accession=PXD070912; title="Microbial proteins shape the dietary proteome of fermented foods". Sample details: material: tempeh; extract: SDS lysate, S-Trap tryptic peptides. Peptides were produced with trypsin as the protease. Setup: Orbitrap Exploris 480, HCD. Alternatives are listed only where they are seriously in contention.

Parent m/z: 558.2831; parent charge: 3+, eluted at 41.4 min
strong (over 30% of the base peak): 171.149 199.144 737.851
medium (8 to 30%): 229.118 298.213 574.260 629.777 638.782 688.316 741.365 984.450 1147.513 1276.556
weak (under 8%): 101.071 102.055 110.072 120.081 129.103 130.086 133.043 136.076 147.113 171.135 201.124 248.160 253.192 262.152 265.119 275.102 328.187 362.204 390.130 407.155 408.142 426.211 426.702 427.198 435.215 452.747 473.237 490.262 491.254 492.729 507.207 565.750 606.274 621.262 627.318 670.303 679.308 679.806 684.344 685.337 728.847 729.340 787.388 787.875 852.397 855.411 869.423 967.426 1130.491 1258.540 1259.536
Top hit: VVVVEYDQGGHQNTK
How sure: 99%
Modified residues: none
Elemental formula: C72H113N21O25
Theoretical neutral mass: 1671.8216 Da
Precursor error: +3.5 ppm
Share of listed intensity explained: 94%
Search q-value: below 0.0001
Residues the ladder does not order: none
Annotated peaks:
171.149	a_2
199.144	b_2
737.851	y_13(2+)
688.316	y_12(2+)
638.782	y_11(2+)
574.260	y_10(2+)
741.365	y_7
984.450	y_9
1147.513	y_10
629.777	y_11-18(2+)
1276.556	y_11
298.213	b_3
229.118	int VE
869.423	y_8
129.103	y_1-18
328.187	int VVE
852.397	y_8-17
201.124	int VE-28
492.729	y_9(2+)
136.076	immonium Y
426.702	y_8-17(2+)
102.055	immonium E
490.262	y_4
362.204	y_3
627.318	y_5
147.113	y_1
684.344	y_6
679.806	y_12-17(2+)
435.215	y_8(2+)
729.340	y_13-17(2+)
248.160	y_2
1259.536	y_11-17
787.388	y_14(2+)
565.750	y_10-17(2+)
728.847	y_13-18(2+)
101.071	immonium Q
390.130	int EYD-18
1130.491	y_10-17
130.086	y_1-17
1258.540	y_11-18
967.426	y_9-17
408.142	int EYD
679.308	y_12-18(2+)
507.207	int VEYD
426.211	y_8-18(2+)
473.237	y_4-17
491.254	int VVEY
110.072	immonium H
407.155	int YDQ